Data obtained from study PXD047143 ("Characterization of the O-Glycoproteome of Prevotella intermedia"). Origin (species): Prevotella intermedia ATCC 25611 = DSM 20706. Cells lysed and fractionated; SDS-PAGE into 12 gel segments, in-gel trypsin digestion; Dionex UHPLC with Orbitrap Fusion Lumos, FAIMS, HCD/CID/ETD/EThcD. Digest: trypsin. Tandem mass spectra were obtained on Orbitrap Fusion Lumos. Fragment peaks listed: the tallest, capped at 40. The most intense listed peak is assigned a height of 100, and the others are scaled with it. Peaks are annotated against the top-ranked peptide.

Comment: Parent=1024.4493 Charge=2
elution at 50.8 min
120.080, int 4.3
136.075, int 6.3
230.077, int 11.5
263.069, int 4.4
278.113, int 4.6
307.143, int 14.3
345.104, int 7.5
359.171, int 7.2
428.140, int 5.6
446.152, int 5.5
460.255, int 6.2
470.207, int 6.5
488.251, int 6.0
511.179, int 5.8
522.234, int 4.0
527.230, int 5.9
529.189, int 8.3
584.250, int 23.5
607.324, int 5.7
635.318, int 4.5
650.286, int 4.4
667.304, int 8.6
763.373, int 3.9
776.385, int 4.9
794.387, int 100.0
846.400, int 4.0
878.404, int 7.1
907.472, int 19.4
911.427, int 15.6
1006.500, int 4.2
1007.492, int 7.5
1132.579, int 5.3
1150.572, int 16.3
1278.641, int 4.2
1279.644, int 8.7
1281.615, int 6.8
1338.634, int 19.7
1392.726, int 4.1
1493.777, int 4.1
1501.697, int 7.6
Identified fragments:
307.143	y2 +C[Carbamidomethyl]K
470.207	y3 +Y
527.230	y4 +G
584.250	y5 +G
794.387	y7 +PL
907.472	y8 +L
1150.572	y10 +GW
1281.615	y11 +M
1338.634	y12 +G
1501.697	y13 +Y
230.077	b2 +ND
345.104	b3 +D
446.152	b4 +T
428.140	b4-H2O
529.189	b5-H2O
278.113	internal GGY
488.251	internal PLGGY
136.075	imm Y
Best candidate: NDDTTYGMGWLPLGGYC[Carbamidomethyl]K 0.99
Elemental formula: C90H130N22O29S2 | Theoretical neutral mass: 2046.8815 Da | Matched intensity: 68% | Order taken from the database: N1-D2, G9-W10, P12-L13, C17-K18